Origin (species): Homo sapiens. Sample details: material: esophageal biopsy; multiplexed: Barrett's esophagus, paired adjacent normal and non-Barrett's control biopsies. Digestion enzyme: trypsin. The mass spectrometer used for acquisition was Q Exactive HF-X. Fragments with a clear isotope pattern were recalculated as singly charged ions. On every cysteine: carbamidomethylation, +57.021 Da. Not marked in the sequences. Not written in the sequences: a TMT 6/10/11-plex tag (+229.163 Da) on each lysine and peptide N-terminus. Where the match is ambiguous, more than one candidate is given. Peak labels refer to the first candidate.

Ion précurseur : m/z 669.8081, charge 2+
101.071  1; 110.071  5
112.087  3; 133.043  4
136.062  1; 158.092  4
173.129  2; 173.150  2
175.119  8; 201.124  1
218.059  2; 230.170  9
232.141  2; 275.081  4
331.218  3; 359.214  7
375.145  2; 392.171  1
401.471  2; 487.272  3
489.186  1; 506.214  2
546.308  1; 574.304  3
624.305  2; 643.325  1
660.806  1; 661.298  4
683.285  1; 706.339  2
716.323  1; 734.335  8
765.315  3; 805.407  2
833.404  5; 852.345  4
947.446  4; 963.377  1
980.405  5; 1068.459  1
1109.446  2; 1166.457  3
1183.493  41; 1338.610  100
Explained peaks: y1 175.12 | y2 232.14 | y3 392.17 | y4 506.21 | y6 765.32 | y7 852.35 | y8 980.41 | b1 359.21 | b2 487.27 | b3 574.30 | b4 734.34 | b5 833.40 | b6 947.45 | y1-17 158.09 | y3-17 375.15 | y4-17 489.19 | y8-17 963.38 | b4-18 716.32 | a1 331.22 | a3 546.31 | a4 706.34 | a5 805.41 | precursor-18(2+) 660.81 | precursor-17(2+) 661.30 | precursor 1338.61 | imm Q 101.07 | imm R-17 112.09 | imm C(cam) 133.04 | intact tag 230.17
Peptide: EQSCVNCGR
Confidence: secure
Not ruled out: none in contention
Elemental formula: C48[13C]4H88N17[15N]O19S2
Calculated mass: 1337.6019 Da
Share of listed intensity explained: 73%
Protein match: Deformed epidermal autoregulatory factor 1 homolog (DEAF1, O75398)
Measured neutral mass: 1337.602 Da
Residues the ladder does not order: none